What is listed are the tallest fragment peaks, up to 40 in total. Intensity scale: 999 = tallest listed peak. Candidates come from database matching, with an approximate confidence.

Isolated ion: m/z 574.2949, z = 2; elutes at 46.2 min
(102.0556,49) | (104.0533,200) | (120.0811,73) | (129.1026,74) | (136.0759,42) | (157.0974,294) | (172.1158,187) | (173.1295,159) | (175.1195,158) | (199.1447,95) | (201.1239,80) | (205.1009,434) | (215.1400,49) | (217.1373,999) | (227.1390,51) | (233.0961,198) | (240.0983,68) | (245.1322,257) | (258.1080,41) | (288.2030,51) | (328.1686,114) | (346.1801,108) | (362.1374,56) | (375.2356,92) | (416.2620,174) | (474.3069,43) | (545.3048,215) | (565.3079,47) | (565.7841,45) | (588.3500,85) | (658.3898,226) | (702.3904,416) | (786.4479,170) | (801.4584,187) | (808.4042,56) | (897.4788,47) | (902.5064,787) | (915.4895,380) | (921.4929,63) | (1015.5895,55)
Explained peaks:
m/z 175.1195: y1 +R
m/z 288.2030: y2 +L
m/z 416.2620: y4 +GA
m/z 545.3048: y5 +E
m/z 658.3898: y6 +L
m/z 786.4479: y7 +Q
m/z 915.4895: y8 +E
m/z 233.0961: b2 +TM
m/z 362.1374: b3 +E
m/z 897.4788: y8-H2O
m/z 205.1009: a2
m/z 565.7841: precursor-NH3^2
m/z 240.0983: internal EGA-H2O
m/z 258.1080: internal EGA
m/z 102.0556: imm(E)
m/z 104.0533: imm(M)
Proposed peptide: TMEQLEGALR
How sure: near certain, 99%
Molecular formula: C47H82N14O17S
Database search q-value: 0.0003
Protein match: Aldo/keto reductase (KB449_11430, A0ABT6THZ2)
Observed mass: 1146.575 Da
Order not shown by the fragments: T1-M2, G7-A8
Further peaks fit a co-eluting peptide: MITVNNVSLR (2+, m/z 573.82): b2 245.1322, b3 346.1801, y3 375.2356, y4 474.3069, y5 588.3500, y6 702.3904, y7 801.4584, y8 902.5064, y9 1015.5895

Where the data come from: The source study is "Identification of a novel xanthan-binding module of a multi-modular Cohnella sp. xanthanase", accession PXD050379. The material is from Cohnella sp. enzyme=trypsin. Measured on Q Exactive HF (HCD).